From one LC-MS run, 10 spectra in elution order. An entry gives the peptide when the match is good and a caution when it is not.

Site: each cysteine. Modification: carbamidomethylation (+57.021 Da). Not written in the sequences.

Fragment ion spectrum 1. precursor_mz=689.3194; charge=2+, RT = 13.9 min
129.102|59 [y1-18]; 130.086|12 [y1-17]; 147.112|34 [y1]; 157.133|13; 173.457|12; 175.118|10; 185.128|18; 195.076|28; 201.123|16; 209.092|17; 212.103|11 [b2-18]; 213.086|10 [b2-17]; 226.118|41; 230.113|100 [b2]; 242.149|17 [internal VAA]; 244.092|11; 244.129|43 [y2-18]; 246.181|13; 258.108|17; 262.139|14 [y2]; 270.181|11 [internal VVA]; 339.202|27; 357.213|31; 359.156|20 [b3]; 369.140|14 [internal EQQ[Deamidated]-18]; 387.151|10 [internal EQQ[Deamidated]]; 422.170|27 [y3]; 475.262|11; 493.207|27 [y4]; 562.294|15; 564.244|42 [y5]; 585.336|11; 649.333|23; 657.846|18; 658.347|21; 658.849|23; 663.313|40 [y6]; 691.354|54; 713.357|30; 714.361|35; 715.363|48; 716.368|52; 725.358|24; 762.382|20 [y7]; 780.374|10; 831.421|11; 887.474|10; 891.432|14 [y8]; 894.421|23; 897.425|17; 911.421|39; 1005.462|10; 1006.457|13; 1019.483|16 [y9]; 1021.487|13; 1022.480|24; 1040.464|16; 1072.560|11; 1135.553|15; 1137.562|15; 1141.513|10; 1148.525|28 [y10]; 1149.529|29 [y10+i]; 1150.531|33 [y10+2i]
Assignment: TQEQQ[Deamidated]VVAACDK - 0.95 / TQEQ[Deamidated]QVVAACDK - 0.05
Positional isomers that this scan does not fully resolve.
Explained intensity: 43% | Organism: Escherichia coli | Observed mass: 1376.624 Da

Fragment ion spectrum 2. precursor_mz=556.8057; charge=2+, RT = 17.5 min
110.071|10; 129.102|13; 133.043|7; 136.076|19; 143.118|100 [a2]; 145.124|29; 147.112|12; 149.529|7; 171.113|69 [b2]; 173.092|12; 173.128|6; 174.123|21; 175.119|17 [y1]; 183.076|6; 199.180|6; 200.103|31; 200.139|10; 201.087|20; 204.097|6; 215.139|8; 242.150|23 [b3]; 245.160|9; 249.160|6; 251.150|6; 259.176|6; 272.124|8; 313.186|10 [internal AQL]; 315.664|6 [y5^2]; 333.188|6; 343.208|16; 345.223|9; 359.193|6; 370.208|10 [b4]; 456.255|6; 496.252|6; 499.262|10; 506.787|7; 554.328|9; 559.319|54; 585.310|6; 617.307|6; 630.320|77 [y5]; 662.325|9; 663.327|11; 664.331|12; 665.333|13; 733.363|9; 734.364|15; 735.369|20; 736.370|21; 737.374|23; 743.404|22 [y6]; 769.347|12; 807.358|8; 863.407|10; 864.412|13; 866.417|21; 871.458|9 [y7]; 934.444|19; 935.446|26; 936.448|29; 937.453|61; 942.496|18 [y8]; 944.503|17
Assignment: AVAQLPQETR - 0.99
Explained intensity: 33% | Organism: Escherichia coli | Observed mass: 1111.597 Da

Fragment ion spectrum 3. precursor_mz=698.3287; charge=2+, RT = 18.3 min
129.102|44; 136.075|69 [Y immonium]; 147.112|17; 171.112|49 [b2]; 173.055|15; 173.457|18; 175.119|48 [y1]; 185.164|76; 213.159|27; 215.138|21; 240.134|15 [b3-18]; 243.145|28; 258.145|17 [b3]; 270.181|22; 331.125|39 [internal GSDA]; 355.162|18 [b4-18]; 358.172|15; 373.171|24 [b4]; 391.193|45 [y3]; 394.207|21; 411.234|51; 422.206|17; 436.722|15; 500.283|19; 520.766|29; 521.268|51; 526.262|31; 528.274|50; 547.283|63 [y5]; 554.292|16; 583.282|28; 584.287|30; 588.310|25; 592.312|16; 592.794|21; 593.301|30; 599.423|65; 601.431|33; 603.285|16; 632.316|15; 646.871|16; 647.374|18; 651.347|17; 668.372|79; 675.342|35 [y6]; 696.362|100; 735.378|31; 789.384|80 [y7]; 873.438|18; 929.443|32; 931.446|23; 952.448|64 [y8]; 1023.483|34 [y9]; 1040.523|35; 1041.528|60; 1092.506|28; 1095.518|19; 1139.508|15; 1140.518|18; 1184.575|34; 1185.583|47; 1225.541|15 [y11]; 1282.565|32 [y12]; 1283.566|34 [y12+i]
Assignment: IGSDAYNQGVSER - 0.75
Observed mass: 1394.643 Da

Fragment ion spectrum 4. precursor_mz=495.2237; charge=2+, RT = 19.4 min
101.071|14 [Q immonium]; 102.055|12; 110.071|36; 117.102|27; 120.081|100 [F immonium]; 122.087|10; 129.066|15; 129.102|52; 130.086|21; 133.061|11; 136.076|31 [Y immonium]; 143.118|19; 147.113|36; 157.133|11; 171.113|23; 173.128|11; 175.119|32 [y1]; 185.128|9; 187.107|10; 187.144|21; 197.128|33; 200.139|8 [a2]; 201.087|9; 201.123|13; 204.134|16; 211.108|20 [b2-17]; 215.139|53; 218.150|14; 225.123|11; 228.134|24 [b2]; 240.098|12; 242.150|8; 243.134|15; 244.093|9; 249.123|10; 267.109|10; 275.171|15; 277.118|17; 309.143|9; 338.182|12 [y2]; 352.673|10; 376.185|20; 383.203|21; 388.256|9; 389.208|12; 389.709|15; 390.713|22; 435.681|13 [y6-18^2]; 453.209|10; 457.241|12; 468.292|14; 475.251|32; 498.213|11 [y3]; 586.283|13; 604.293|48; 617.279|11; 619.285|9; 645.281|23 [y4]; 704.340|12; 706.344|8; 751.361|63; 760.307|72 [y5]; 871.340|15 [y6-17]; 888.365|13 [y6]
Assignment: VQDFCYR picked at isotope +2 - 0.99
Explained intensity: 30% | Organism: Escherichia coli | Observed mass: 988.433 Da (M+2 peak)

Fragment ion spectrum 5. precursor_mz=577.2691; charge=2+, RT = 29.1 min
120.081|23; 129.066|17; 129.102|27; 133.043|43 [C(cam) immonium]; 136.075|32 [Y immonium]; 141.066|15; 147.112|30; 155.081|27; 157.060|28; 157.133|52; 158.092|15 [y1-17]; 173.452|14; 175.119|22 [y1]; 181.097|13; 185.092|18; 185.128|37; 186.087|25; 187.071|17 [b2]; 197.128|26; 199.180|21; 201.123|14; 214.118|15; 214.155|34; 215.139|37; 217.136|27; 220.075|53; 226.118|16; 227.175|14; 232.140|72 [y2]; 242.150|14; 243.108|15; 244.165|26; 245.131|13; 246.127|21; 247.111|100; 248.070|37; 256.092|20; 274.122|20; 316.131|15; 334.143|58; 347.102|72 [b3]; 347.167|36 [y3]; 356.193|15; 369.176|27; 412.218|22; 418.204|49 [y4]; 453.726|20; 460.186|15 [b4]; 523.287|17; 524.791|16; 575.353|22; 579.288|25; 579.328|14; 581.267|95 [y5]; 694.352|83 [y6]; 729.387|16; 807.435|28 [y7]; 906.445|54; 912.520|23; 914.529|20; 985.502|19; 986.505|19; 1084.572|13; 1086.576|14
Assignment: ADCLLYAN[Deamidated]GR - 0.99
Explained intensity: 31% | Organism: Escherichia coli | Observed mass: 1152.524 Da

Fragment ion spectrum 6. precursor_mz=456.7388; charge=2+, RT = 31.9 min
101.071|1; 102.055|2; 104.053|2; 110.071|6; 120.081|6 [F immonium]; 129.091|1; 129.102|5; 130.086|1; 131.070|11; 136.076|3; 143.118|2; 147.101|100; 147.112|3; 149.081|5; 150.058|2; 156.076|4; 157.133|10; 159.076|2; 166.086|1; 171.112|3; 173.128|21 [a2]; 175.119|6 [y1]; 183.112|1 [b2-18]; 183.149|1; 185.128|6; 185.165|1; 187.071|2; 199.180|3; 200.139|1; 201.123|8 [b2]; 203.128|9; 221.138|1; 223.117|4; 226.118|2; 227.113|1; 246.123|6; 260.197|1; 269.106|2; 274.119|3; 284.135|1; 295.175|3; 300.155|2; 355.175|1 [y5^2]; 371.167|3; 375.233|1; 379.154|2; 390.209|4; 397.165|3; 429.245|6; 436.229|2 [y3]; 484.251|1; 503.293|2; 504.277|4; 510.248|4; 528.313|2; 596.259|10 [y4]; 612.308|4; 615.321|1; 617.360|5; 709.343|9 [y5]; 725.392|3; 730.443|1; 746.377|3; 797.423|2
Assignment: SLICNFR picked at isotope +3 - 0.35
Observed mass: 911.463 Da (M+3 peak)

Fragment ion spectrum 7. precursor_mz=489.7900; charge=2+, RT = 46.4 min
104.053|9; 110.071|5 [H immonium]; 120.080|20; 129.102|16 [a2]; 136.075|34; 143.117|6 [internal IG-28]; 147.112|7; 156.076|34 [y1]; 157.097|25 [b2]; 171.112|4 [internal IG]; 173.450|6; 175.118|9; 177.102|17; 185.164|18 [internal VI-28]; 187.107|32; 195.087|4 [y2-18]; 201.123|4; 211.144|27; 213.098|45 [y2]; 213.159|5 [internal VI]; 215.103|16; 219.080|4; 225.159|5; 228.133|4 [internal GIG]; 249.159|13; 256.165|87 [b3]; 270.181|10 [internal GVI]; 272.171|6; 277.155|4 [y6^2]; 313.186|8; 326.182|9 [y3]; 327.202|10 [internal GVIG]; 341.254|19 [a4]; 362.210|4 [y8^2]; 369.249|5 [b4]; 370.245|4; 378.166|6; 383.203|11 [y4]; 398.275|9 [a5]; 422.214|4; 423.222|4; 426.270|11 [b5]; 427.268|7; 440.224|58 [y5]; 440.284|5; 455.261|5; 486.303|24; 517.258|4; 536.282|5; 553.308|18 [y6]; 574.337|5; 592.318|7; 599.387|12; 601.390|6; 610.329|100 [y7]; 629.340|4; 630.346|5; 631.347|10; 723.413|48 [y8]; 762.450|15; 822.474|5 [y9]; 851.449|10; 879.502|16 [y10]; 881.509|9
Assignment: VGVIGIGGLGH - 0.99
Explained intensity: 61% | Organism: Escherichia coli | Observed mass: 977.565 Da

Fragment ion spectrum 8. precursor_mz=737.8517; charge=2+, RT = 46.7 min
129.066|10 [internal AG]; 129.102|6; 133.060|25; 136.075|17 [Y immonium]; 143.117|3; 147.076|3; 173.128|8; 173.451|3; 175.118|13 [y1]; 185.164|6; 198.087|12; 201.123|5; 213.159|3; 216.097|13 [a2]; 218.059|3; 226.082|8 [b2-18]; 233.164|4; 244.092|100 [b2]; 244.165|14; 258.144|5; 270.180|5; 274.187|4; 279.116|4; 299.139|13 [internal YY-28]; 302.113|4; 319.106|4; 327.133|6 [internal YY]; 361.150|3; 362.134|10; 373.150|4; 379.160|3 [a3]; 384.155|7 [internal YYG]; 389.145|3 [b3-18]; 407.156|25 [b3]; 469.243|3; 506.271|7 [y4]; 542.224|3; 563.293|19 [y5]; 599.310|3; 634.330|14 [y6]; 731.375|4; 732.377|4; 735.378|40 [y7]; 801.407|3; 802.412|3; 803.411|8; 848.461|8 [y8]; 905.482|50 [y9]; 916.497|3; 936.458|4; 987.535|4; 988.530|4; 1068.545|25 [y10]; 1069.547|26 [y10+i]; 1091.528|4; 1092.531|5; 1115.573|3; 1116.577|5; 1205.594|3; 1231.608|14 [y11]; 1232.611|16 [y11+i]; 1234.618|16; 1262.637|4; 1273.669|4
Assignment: N[Deamidated]QYYGITAGPAYR - 0.70 / NQ[Deamidated]YYGITAGPAYR - 0.25
Positional isomers that this scan does not fully resolve.
Organism: Escherichia coli | Observed mass: 1473.689 Da

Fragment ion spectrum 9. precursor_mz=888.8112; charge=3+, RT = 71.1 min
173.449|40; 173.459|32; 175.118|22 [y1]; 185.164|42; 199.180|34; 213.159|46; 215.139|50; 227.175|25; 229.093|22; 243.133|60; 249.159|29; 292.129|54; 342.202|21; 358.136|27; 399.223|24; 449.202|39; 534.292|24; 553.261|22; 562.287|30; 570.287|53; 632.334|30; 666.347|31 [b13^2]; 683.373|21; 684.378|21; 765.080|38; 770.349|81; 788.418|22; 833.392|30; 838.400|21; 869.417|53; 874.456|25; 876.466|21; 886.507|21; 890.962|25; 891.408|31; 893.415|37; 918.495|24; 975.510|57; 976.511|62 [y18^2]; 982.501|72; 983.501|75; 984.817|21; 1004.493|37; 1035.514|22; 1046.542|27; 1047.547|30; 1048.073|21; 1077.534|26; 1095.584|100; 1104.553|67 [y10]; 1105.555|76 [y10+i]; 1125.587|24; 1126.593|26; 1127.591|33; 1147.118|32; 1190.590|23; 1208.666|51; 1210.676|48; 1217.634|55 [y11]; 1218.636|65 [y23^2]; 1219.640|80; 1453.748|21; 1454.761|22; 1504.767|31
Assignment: QPGLVKSANGELHLIAPYNQADAVR picked at isotope +3 - 0.65
Observed mass: 2663.412 Da (M+3 peak)

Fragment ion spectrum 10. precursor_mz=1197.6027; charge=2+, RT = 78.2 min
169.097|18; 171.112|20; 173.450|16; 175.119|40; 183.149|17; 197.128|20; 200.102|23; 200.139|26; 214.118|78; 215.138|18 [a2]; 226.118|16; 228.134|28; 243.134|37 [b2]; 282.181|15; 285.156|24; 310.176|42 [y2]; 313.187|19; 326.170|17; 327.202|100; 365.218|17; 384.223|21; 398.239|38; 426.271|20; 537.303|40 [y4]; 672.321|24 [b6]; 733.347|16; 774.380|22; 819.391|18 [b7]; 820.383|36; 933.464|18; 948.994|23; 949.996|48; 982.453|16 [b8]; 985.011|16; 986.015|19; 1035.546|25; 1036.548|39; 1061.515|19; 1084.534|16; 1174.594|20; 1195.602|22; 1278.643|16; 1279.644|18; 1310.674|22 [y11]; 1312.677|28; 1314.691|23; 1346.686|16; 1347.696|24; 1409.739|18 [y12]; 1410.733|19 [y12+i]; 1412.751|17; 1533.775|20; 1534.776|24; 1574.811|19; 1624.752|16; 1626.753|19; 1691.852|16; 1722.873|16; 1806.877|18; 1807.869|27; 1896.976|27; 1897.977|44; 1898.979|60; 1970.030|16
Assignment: LEADKDFYVCSLSNLVNIYK picked at isotope +3 - 0.90
Explained intensity: 16% | Organism: Escherichia coli | Observed mass: 2393.191 Da (M+3 peak)

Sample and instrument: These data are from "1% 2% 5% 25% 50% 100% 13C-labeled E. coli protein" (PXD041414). Organism: Escherichia coli. E. coli grown in M9 with 12C/13C glucose mixes; TCA-acetone protein extraction, FASP trypsin digestion; UltiMate 3000 nanoLC with Orbitrap Fusion Tribrid, data-dependent acquisition. Sample details: material: cells; medium: M9 minimal medium with glucose; extract: TCA-acetone protein extract, FASP tryptic digest; treatment: 13C-glucose labelling; dose: 5% 13C atom abundance. Digestion enzyme: trypsin. The instrument was Orbitrap Fusion, and the fragmentation method was HCD.